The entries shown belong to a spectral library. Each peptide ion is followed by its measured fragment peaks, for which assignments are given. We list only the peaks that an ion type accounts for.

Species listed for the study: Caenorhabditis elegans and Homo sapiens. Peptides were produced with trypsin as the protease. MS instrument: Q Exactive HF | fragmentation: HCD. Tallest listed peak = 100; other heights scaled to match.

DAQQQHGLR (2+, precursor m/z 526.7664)
84.045 ... 30% = imm(Q-NH3), 86.097 ... 28% = imm(L/I), 88.040 ... 14% = a1, 101.071 ... 100% = imm(Q), 110.072 ... 77% = imm(H), 112.087 ... 11% = imm(R-NH3), 158.093 ... 12% = y1-NH3, 159.077 ... 97% = a2
175.119 ... 76% = y1, 187.072 ... 55% = b2, 241.645 ... 11% = y4 2+, 288.203 ... 15% = y2, 315.130 ... 20% = b3, 345.224 ... 68% = y3, 361.192 ... 16% = y6-NH3 2+, 425.220 ... 52% = y7-NH3 2+
469.250 ... 16% = y8 2+, 482.283 ... 63% = y4, 518.255 ... 11% = precursor-NH3 2+, 593.316 ... 11% = y5-NH3, 610.342 ... 46% = y5, 738.401 ... 60% = y6, 849.436 ... 11% = y7-NH3, 866.458 ... 14% = y7
Certainty: almost certain

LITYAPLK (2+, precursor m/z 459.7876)
70.066 ... 28% = imm(P), 74.061 ... 6% = imm(T), 84.081 ... 11% = imm(K-NH3), 86.097 ... 100% = imm(L/I), 129.103 ... 15% = y1-H2O, 130.086 ... 10% = y1-NH3, 136.076 ... 8% = imm(Y), 141.102 ... 3% = internal-AP-CO
147.113 ... 20% = y1, 169.098 ... 4% = internal-AP, 183.149 ... 6% = internal-PL-CO, 187.143 ... 3% = internal-IT-CO, 197.129 ... 3% = internal-IT-H2O, 199.181 ... 40% = a2, 211.144 ... 5% = internal-PL, 215.139 ... 4% = internal-IT
227.176 ... 7% = b2, 237.123 ... 4% = internal-TY-CO, 260.197 ... 5% = y2, 265.120 ... 4% = internal-TY, 336.157 ... 3% = internal-TYA, 339.241 ... 2% = y3-H2O, 357.250 ... 28% = y3, 428.288 ... 8% = y4
591.352 ... 3% = y5, 692.398 ... 12% = y6
Certainty: almost certain